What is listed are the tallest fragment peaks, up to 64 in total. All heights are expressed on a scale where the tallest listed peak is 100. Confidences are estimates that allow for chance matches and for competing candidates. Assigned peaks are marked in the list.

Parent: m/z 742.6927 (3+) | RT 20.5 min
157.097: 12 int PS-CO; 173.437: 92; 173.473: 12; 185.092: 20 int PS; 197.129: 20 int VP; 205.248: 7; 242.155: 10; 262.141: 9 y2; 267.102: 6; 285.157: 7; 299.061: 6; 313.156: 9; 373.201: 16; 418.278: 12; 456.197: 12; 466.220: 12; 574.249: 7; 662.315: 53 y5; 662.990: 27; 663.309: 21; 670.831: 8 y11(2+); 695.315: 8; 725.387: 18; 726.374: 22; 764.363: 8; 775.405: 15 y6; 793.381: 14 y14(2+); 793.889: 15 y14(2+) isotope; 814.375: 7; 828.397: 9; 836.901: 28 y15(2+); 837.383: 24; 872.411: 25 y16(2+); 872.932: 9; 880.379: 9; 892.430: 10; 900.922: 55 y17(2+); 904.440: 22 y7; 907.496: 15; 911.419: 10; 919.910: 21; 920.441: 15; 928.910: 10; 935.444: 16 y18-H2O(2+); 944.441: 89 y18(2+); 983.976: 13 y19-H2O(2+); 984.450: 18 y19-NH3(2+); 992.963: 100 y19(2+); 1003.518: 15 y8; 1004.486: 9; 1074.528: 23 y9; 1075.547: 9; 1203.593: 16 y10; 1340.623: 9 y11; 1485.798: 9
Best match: AAVPSGASTGSHEAVELRDEDK
P(correct): 99%
Chemical formula: C91H148N28O37 | Precursor mass error: +0.1 ppm | Intensity explained: 55% | Cleavages seen: 14 of 21 | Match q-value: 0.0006 | Organism: Fusobacterium nucleatum | Observed mass: 2225.056 Da | Stretches of unproven order: A1-V3, T9-S11, R18-E20, D21-K22

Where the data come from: Source species: Fusobacterium nucleatum subsp. nucleatum ATCC 23726. The study maps the RNA landscape of Fusobacterium nucleatum and tests the regulatory sRNA FoxI by proteomics. Total protein or outer membrane fractions were analysed from bacteria carrying an empty vector, a FoxI overexpression plasmid, or a plasmid expressing the mutant FoxI-3C, with a gel region of interest analysed. Conditions of this sample: strain: ATCC 23726. Protein digestion was performed with trypsin. These are HCD spectra acquired on Orbitrap Fusion.